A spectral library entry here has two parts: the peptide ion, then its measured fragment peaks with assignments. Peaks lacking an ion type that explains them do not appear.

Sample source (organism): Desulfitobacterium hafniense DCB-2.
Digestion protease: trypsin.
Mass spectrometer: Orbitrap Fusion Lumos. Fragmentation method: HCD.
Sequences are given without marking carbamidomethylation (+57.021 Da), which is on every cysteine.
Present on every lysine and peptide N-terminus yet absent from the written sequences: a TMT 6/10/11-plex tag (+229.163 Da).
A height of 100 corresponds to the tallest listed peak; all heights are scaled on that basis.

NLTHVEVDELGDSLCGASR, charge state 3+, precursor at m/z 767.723
110.072 / 61.5 (H immonium)
175.120 / 11.8 (y1)
201.125 / 7.6 (internal-SL)
229.120 / 8.5 (internal-VE)
230.172 / 6.6 (tag ion)
245.079 / 7.1 (internal-DE)
289.099 / 6.5 (internal-CGA)
339.204 / 20.5 (b4-H2O++)
344.217 / 17.4 (b1)
348.209 / 72.3 (b4++)
390.213 / 8.6 (y4)
397.744 / 20.8 (b5++)
429.307 / 8.6 (a2)
457.302 / 29.3 (b2)
462.266 / 40.7 (b6++)
530.355 / 6.5 (a3)
533.218 / 6.4 (y5-NH3)
540.340 / 28.7 (b3-H2O)
550.245 / 9.9 (y5)
558.350 / 100.0 (b3)
569.314 / 21.6 (b8++)
663.330 / 6.0 (y6)
667.415 / 12.0 (a4)
677.400 / 6.1 (b4-H2O)
695.410 / 46.1 (b4)
750.363 / 49.2 (y7)
794.479 / 7.1 (b5)
865.391 / 9.5 (y8)
922.412 / 44.4 (y9)
1035.497 / 19.6 (y10)
1146.530 / 6.5 (y11-H2O)
1164.540 / 15.3 (y11)
1279.567 / 17.5 (y12)
1378.636 / 8.5 (y13)
1507.680 / 7.1 (y14)
Estimated probability: 99%

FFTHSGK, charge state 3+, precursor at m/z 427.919
110.072 / 100.0 (H immonium)
120.082 / 16.3 (F immonium)
211.120 / 1.6 (internal-TH-CO)
225.100 / 3.9 (internal-HS)
230.172 / 52.1 (tag ion)
239.116 / 3.1 (internal-TH)
320.195 / 6.7 (y4-H2O++)
329.200 / 3.3 (y4++)
349.247 / 19.5 (a1)
376.279 / 12.2 (y1)
377.242 / 62.7 (b1)
381.714 / 1.7 (b4++)
433.301 / 40.4 (y2)
496.316 / 20.0 (a2)
502.323 / 4.9 (y3-H2O)
520.333 / 76.7 (y3)
524.311 / 62.7 (b2)
597.365 / 19.3 (a3)
607.349 / 21.8 (b3-H2O)
625.360 / 37.4 (b3)
639.383 / 3.2 (y4-H2O)
657.393 / 5.0 (y4)
Estimated probability: 99%

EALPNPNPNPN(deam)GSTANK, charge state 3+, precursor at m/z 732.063
184.110 / 14.7 (internal-PN-CO)
212.105 / 44.7 (internal-PN)
213.089 / 4.9 (internal-PN(deam))
230.172 / 26.0 (tag ion)
270.111 / 4.7 (internal-PN(deam)G)
331.221 / 3.7 (a1)
359.216 / 16.0 (b1)
376.279 / 12.3 (y1)
402.259 / 8.1 (a2)
423.202 / 3.8 (internal-PNPN)
430.254 / 50.4 (b2)
490.323 / 20.1 (y2)
509.777 / 18.8 (y8++)
515.344 / 14.6 (a3)
543.339 / 100.0 (b3)
561.361 / 17.9 (y3)
640.393 / 5.5 (b4)
662.410 / 14.1 (y4)
726.441 / 11.5 (a5)
749.442 / 7.5 (y5)
754.436 / 62.6 (b5)
806.464 / 28.1 (y6)
904.470 / 2.9 (y7-NH3)
921.493 / 18.1 (y7)
937.539 / 3.7 (a7)
965.533 / 12.9 (b7)
1000.534 / 5.2 (y8-H2O)
1018.545 / 35.9 (y8)
1229.641 / 5.4 (y10)
Estimated probability: 99%

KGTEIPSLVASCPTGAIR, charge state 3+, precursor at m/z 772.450
175.120 / 21.6 (y1)
185.093 / 15.1 (internal-PS)
230.172 / 100.0 (tag ion)
298.178 / 13.0 (internal-IPS)
327.168 / 11.6 (internal-PTGA)
437.777 / 98.4 (b4++)
494.320 / 17.1 (b5++)
577.359 / 16.7 (b7-H2O++)
586.364 / 28.5 (b7++)
614.366 / 24.1 (y6)
642.905 / 10.9 (b8++)
846.550 / 19.1 (a4)
861.431 / 20.1 (y8)
874.546 / 42.4 (b4)
932.467 / 43.7 (y9)
987.631 / 18.2 (b5)
1031.536 / 25.9 (y10)
1231.658 / 13.3 (y12)
1232.658 / 15.4 (y12 isotope)
1328.705 / 37.3 (y13)
Estimated probability: 99%